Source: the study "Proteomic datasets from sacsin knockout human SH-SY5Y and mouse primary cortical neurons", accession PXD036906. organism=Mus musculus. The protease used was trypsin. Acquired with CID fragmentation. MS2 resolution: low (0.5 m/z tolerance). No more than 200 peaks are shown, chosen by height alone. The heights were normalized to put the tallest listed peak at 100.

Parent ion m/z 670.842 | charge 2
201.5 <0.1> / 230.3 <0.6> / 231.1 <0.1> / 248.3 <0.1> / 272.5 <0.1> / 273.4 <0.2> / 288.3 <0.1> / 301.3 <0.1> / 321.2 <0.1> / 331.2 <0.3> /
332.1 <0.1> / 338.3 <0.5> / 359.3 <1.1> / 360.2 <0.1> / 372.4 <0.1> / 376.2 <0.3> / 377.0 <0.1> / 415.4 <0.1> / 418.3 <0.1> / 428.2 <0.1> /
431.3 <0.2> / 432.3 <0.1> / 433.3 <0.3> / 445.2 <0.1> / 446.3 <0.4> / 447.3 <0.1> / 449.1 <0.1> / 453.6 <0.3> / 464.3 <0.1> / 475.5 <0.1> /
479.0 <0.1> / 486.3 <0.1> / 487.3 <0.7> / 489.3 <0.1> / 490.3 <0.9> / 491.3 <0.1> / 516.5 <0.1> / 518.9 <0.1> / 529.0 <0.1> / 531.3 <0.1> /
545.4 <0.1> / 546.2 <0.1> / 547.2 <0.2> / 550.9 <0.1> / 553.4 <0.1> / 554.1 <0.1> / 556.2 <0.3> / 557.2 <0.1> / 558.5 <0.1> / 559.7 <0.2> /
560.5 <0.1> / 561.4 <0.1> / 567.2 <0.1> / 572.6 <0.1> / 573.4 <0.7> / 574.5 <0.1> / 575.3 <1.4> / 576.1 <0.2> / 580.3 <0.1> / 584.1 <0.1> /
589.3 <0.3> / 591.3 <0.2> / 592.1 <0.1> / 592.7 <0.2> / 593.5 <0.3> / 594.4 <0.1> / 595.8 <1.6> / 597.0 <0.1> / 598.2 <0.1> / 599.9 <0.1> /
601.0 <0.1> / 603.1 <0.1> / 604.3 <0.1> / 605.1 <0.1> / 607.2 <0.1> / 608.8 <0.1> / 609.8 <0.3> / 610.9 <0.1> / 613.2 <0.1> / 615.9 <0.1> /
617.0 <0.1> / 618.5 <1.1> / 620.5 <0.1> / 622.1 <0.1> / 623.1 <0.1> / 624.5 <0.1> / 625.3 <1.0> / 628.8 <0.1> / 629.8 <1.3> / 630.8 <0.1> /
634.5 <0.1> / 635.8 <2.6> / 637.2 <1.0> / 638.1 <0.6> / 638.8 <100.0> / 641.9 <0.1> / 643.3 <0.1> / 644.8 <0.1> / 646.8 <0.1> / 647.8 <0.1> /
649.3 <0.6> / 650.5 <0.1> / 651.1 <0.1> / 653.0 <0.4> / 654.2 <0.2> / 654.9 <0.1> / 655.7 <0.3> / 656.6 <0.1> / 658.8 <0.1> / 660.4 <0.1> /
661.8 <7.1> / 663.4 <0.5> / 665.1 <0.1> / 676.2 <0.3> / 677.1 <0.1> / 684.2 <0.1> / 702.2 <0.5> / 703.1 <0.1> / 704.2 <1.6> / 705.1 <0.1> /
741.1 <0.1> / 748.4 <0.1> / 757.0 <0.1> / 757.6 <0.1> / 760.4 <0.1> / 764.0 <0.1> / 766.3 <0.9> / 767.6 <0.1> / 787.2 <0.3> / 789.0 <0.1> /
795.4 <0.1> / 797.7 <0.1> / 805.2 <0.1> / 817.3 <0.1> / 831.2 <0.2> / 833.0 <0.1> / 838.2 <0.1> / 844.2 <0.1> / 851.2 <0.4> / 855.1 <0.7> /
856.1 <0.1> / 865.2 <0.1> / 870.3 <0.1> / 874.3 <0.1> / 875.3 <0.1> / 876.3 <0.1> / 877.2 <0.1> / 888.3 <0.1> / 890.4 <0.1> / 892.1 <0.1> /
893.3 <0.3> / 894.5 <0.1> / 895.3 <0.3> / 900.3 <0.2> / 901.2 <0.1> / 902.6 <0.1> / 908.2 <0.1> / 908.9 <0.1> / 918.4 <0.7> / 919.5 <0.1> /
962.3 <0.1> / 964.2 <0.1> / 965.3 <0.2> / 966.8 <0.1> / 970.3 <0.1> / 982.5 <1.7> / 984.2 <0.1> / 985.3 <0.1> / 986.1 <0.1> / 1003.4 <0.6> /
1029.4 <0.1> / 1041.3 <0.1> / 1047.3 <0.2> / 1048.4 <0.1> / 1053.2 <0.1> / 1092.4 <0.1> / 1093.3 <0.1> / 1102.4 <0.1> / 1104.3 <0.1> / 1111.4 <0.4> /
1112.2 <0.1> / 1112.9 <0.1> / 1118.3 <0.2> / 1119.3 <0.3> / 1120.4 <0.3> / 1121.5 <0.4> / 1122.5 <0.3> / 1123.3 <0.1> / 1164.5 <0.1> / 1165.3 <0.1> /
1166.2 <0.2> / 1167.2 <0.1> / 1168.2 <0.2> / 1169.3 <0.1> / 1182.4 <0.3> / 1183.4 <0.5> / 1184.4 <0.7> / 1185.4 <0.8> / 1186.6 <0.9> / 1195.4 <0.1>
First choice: (+229.16)-ESEEM(+15.99)GGK(+229.16)
Chance of being right: 90%
Could also be: n/a
Chemical formula: C49[13C]8H95N11[15N]2O21S | Backbone bonds with an ion: 0 of 7 | Protein match: Microtubule-associated protein 2 (Map2, P20357) | Residues: 981-988 | Measured neutral mass: 1339.669 Da | Residues whose order the peaks leave open: E1-K8
Labelled peaks: 661.8 = precursor-H2O++